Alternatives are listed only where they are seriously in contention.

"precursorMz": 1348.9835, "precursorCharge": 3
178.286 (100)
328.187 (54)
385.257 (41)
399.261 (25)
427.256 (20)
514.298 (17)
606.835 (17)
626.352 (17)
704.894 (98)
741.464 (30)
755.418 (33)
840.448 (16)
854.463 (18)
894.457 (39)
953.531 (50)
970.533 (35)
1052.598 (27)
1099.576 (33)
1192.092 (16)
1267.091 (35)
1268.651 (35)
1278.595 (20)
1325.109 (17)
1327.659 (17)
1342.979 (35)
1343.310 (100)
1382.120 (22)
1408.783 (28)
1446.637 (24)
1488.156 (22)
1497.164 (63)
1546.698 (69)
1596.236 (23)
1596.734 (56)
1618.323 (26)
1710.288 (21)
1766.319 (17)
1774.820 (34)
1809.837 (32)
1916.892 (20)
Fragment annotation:
| m/z | ion |
|---|---|
| 328.19 | b3 |
| 385.26 | y3 |
| 399.26 | a4 |
| 427.26 | b4 |
| 514.30 | y4 |
| 606.84 | y11++ |
| 626.35 | b6 |
| 704.89 | y13++ |
| 741.46 | y6 |
| 755.42 | y14++ |
| 854.46 | b8 |
| 894.46 | y16++ |
| 953.53 | b9 |
| 970.53 | y9 |
| 1052.60 | b10 |
| 1099.58 | y10 |
| 1267.09 | y23++ |
| 1342.98 | precursor-H2O+++ |
| 1343.31 | precursor-NH3+++ |
| 1382.12 | y25++ |
| 1408.78 | y13 |
| 1446.64 | y26++ |
| 1488.16 | y27-H2O++ |
| 1497.16 | y27++ |
| 1546.70 | y28++ |
| 1596.24 | y29++ |
| 1596.73 | y29++ 13C |
| 1710.29 | y31++ |
| 1766.32 | b33++ |
| 1809.84 | y33++ |
| 1916.89 | y35++ |
Proposed peptide: LVDVAQDLVVTEDDC[Trioxidation]GTHEGIMM[Oxidation]TPVIEGGDVKEPLR
How sure: tentative
Other contenders: LVDVAQDLVVTEDDC[Trioxidation]GTHEGIM[Oxidation]MTPVIEGGDVKEPLR, speculative
These differ only in where the modification sits.
Protein match: DNA-directed RNA polymerase subunit beta' (rpoC, P0A8T8)
Protein positions: 800-836
Organism: Escherichia coli
Neutral mass: 4043.929 Da

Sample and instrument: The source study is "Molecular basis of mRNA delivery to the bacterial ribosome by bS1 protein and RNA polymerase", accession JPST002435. Biological source: Escherichia coli. Sample conditions: fraction: peptide SEC fraction 5. The protease used was trypsin. Instrument: Orbitrap Fusion Lumos; fragmentation: HCD.